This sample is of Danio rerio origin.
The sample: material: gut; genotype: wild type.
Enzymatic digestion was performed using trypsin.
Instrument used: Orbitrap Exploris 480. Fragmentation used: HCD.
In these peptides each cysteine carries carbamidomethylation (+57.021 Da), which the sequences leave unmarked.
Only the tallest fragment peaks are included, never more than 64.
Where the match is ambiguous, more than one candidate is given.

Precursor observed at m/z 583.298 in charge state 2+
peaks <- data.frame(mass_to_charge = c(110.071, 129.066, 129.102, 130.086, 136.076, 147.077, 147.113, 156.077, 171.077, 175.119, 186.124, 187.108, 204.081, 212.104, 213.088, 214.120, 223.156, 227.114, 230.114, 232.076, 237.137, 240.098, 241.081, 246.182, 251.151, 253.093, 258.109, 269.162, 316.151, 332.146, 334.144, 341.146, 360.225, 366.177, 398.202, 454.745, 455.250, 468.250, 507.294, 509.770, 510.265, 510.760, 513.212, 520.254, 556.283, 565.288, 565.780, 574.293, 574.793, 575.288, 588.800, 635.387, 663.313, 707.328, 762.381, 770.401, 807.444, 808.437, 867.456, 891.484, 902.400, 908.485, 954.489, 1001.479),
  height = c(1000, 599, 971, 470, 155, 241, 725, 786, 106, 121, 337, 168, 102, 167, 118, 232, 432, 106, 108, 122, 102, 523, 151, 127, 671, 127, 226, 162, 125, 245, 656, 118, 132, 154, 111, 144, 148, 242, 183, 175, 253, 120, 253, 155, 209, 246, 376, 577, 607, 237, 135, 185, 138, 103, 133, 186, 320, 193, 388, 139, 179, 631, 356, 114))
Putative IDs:
1. EQTGDKFNVK (almost certain, 99%)
PTMs: none | Elemental formula: C50H80N14O18 | Calculated mass: 1164.5775 Da | Matched intensity: 40% | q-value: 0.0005 | From protein: Fatty acid-binding protein, intestinal (fabp2, Q8AX65) | Position in protein: 42-51 | Taxon: Danio rerio | Cleavage: one end was not made by the enzyme | Residues the ladder does not order: E1-Q2, G4-D5
Ion assignments: {"129.102": "y1-H2O", "147.113": "y1", "908.485": "y8", "574.793": "p-H2O++ M+1", "574.293": "p-H2O++", "240.098": "b2-H2O", "130.086": "y1-NH3", "807.444": "y7", "510.265": "y9-NH3++", "258.109": "b2", "635.387": "y5", "507.294": "y4", "902.400": "b8-H2O", "509.770": "y9-H2O++", "241.081": "b2-NH3", "455.250": "y8++ M+1", "454.745": "y8++", "360.225": "y3", "246.182": "y2", "341.146": "b3-H2O", "1001.479": "b9-H2O", "230.114": "a2"}